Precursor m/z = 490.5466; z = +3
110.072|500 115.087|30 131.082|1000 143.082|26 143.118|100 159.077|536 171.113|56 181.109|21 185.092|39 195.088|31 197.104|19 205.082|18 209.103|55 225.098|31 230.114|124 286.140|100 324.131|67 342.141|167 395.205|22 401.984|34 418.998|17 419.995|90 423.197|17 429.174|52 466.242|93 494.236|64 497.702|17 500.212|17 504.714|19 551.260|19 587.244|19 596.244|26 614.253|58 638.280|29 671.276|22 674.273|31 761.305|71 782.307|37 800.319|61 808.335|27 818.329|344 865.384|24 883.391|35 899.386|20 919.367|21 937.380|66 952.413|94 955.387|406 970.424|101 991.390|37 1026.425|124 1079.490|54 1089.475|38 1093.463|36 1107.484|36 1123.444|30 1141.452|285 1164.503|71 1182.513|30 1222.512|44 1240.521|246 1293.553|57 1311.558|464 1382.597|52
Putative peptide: SAAVDAHGSSSASHGE (prob. 0.99)
Chemical formula: C57H88N20O26 | Calculated mass: 1468.6179 Da | Error: +0.1 ppm | Bonds covered: 14 of 15 | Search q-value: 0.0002 | Residues whose order the peaks leave open: G15-E16
Fragment assignments:
110.072|500(imm(H)) 115.087|30(internal-AA-CO) 131.082|1000(a2) 143.082|26(internal-AA) 143.118|100(internal-AV-CO) 159.077|536(b2) 171.113|56(internal-AV) 181.109|21(internal-AH-CO) 185.092|39(?) 195.088|31(internal-HG) 197.104|19(internal-SH-CO) 205.082|18(y2) 209.103|55(internal-AH) 225.098|31(internal-SH) 230.114|124(b3) 286.140|100(internal-AVD) 324.131|67(y3-H2O) 342.141|167(y3) 395.205|22(?) 401.984|34(?) 418.998|17(?) 419.995|90(?) 423.197|17(internal-VDAH) 429.174|52(y4) 466.242|93(?) 494.236|64(?) 497.702|17(?) 500.212|17(y5) 504.714|19(y11-H2O²⁺) 551.260|19(?) 587.244|19(y6) 596.244|26(?) 614.253|58(?) 638.280|29(?) 671.276|22(?) 674.273|31(y7) 761.305|71(y8) 782.307|37(?) 800.319|61(y9-H2O) 808.335|27(?) 818.329|344(y9) 865.384|24(b10-H2O) 883.391|35(b10) 899.386|20(?) 919.367|21(?) 937.380|66(y10-H2O) 952.413|94(b11-H2O) 955.387|406(y10) 970.424|101(b11) 991.390|37(?) 1026.425|124(y11) 1079.490|54(?) 1089.475|38(?) 1093.463|36(?) 1107.484|36(?) 1123.444|30(y12-H2O) 1141.452|285(y12) 1164.503|71(?) 1182.513|30(?) 1222.512|44(y13-H2O) 1240.521|246(y13) 1293.553|57(y14-H2O) 1311.558|464(y14) 1382.597|52(y15)

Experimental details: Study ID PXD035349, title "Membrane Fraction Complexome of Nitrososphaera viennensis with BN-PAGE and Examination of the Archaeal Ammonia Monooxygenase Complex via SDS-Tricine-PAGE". Species of origin: Nitrososphaera viennensis EN76. Conditions of this sample: strain: EN76; material: membrane fraction; medium: freshwater medium with ammonium chloride and pyruvate; setting: continuous bioreactor culture; extract: n-dodecyl-beta-D-maltoside solubilised membrane proteins, gel bands. Proteins were digested with trypsin. Instrument of acquisition: Q Exactive HF. Note that fragments of known charge are reported as if singly charged.